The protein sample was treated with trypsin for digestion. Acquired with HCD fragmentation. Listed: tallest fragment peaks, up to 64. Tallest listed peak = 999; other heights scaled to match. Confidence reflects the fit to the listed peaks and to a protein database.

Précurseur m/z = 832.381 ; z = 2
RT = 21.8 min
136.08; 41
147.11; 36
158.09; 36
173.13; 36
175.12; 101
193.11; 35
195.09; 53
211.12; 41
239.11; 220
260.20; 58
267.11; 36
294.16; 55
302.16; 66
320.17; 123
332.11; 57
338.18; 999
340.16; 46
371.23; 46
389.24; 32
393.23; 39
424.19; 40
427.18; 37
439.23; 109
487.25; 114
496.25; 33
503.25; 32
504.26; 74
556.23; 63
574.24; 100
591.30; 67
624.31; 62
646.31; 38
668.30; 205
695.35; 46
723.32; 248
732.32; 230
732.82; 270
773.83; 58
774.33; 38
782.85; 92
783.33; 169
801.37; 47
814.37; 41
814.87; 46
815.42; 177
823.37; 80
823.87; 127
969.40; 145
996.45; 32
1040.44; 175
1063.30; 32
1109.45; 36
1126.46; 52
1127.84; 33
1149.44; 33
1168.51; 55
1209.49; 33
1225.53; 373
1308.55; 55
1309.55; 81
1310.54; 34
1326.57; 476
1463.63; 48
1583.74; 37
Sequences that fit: {"VTHTGQAWDQSDYR": "very strong"}
Elemental formula: C71H102N22O25 | Theoretical neutral mass: 1662.7386 Da | Intensity explained: 75% | Backbone bonds with an ion: 11 of 13
Annotation: y1 at 175.12 | y5 at 668.30 | y6 at 783.33 | y7 at 969.40 | y8 at 1040.44 | y9 at 1168.51 | y10 at 1225.53 | y12 at 1463.63 | y12^2+ at 732.32 | y13^2+ at 782.85 | b3 at 338.18 | b4 at 439.23 | b5 at 496.25 | b6 at 624.31 | b7 at 695.35 | b9 at 996.45 | b12 at 1326.57 | y1-NH3 at 158.09 | y12-H2O^2+ at 723.32 | y13-H2O^2+ at 773.83 | y13-NH3^2+ at 774.33 | b3-H2O at 320.17 | b12-H2O at 1308.55 | b12-NH3 at 1309.55 | a2 at 173.13 | precursor-H2O^2+ at 823.37 | precursor-NH3^2+ at 823.87 | TH-CO internal at 211.12 | TH internal at 239.11 | THT internal at 340.16 | HTGQ internal at 424.19 | imm Y at 136.08 | y12^2+ M+1 at 732.82